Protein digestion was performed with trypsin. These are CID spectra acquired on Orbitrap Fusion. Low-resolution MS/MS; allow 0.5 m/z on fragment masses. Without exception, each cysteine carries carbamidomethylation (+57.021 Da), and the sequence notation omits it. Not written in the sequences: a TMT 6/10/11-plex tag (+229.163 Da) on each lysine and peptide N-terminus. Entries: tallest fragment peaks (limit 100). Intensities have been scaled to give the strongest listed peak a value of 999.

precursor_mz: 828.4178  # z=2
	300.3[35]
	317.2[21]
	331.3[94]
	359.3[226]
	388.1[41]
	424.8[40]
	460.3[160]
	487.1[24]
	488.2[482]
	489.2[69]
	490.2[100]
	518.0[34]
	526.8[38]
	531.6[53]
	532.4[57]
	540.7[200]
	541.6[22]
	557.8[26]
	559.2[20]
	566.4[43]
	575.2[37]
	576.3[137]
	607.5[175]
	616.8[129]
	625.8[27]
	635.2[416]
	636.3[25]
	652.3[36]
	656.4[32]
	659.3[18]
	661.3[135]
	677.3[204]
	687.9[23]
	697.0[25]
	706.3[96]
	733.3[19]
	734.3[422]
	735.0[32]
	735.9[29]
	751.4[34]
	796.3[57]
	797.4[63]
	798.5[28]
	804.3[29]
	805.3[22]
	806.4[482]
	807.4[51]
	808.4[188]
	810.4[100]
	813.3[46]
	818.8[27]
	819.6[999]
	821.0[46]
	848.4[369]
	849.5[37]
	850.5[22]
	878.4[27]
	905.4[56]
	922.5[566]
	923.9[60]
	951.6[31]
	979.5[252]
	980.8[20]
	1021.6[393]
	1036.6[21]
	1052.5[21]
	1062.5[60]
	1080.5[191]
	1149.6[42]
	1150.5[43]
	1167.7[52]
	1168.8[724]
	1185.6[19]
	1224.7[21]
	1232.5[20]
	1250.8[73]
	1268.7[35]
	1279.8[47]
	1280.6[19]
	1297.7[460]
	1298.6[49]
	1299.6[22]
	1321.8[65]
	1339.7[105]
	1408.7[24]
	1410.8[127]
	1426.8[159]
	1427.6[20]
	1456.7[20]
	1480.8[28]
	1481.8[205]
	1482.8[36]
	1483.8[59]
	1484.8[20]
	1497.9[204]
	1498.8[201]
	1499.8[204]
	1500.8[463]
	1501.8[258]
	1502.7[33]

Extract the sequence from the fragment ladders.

Neutral precursor mass: 1654.821 Da, from m/z 828.4178 at charge 2+.

y-ion series, C-terminus onward, starting at 19.018 (water plus a proton):
y? 317.2: +298.2 = residues left unassigned
y? 388.1: +70.9 = A
y? 576.3: +188.2 = a gap (could be G + M, or S + T, in either order)
y? 677.3: +101.0 = T
y? 808.4: +131.1 = M
y? 922.5: +114.1 = N
y? 1021.6: +99.1 = V
y? 1168.8: +147.2 = F
y? 1297.7: +128.9 = E
Step from the last y ion to MH+: 358.1 = E with the terminal +229.16

The b-ion series, read from the N-terminus, with a start of 1.007 (one proton):
b1 359.3: +358.3 = E with the terminal +229.16
b2 488.2: +128.9 = E
b3 635.2: +147.0 = F
b4 734.3: +99.1 = V
b5 848.4: +114.1 = N
b6 979.5: +131.1 = M
b7 1080.5: +101.0 = T
b8 1167.7: +87.2 = S
b9 1268.7: +101.0 = T
b10 1339.7: +71.0 = A
b11 1410.8: +71.1 = A
b12 1481.8: +71.0 = A
From the final b ion to the whole peptide (MH+ minus water): 156.0 = R

The matched sequence, EEFVNMTSTAAAR, has a theoretical mass of 1654.819 Da.

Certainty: secure
Peak annotations:
819.6,precursor-H2O 2+
1168.8,y11
922.5,y9
488.2,b2
1297.7,y12
734.3,b4
635.2,b3
1021.6,y10
848.4,b5
979.5,b6
359.3,b1
1481.8,b12
677.3,y7
1080.5,b7
808.4,y8
607.5,a3
460.3,a2
576.3,y6
1410.8,b11
1339.7,b10
706.3,a4
331.3,a1
1321.8,b10-H2O
1062.5,b7-H2O
905.4,y9-NH3
1167.7,b8
1298.6,y12 iso1
1279.8,y12-H2O
1149.6,b8-H2O
388.1,y4
849.5,b5 iso1
1482.8,b12 iso1
1268.7,b9
636.3,b3 iso1
317.2,y3
659.3,y7-H2O